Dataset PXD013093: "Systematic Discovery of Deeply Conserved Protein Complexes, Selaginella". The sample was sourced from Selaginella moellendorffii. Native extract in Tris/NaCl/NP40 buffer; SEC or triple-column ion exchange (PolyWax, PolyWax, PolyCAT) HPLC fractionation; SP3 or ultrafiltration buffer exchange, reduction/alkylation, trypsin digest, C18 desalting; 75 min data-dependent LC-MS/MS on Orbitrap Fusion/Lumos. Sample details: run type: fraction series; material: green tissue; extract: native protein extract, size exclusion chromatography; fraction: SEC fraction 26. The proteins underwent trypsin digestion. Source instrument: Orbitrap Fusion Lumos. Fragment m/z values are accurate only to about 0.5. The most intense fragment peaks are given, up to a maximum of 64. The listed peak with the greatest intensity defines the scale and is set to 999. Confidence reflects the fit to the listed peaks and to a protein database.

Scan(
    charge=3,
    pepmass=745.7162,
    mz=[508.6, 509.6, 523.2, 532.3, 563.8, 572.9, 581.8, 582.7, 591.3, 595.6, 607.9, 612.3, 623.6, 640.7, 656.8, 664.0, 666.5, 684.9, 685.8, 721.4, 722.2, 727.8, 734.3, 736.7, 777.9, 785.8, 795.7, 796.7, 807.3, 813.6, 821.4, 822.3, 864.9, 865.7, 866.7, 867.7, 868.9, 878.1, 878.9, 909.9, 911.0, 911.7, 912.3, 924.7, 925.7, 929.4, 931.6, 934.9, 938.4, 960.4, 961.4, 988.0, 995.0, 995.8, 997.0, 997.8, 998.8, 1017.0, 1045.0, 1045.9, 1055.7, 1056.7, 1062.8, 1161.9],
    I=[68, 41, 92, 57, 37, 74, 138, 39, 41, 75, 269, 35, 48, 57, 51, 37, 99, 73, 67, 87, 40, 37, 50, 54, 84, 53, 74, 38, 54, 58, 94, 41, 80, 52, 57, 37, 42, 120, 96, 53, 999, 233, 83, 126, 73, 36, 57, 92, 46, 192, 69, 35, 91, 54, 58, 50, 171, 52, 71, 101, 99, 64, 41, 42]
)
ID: NKPLAVIGGGDSAMEEASFLTK, probability 0.99
Modified residues: none
Chemical formula: C97H159N25O33S
Calculated monoisotopic mass: 2234.1253 Da
Precursor mass error: +0.7 ppm
Cleavages seen: 9 of 21
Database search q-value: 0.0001
Residues whose order the peaks leave open: N1-V6, G8-A13, F19-L20, T21-K22
Annotated peaks: y4 = 508.6 | y5 = 595.6 | y6 = 666.5 | y7 = 795.7 | y8 = 924.7 | y9 = 1055.7 | b6 = 623.6 | b7 = 736.7 | b17++ = 821.4 | b20++ = 995.0 | y7 M+1 = 796.7 | y8 M+1 = 925.7 | y9 M+1 = 1056.7